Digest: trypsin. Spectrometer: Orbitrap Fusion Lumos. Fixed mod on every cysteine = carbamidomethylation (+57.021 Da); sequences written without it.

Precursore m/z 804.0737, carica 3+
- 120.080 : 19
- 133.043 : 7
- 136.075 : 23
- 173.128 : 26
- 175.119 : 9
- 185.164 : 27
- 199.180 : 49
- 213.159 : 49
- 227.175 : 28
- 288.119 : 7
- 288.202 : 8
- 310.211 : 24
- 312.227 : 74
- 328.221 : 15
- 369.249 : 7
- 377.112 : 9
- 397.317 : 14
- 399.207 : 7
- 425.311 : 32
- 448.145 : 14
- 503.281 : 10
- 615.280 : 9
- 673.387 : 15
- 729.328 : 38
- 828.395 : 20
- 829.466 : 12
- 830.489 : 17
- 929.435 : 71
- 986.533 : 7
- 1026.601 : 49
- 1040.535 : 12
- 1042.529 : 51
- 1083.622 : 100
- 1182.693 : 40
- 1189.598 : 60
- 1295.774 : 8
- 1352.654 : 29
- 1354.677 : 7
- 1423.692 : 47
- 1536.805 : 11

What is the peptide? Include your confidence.
LLTVCSEALAYFITVNSESHR
Conf.: secure

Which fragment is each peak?
175.119: y1; 399.207: y3; 615.280: y5; 729.328: y6; 828.395: y7; 929.435: y8; 1042.529: y9; 1189.598: y10; 1352.654: y11; 1423.692: y12; 1536.805: y13; 227.175: b2; 328.221: b3; 310.211: b3-18; 1040.535: b10-18; 199.180: a2; 288.119: internal SEA; 377.112: internal CSE; 448.145: internal CSEA; 120.080: F immonium; 133.043: C(cam) immonium; 136.075: Y immonium

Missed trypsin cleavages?
No.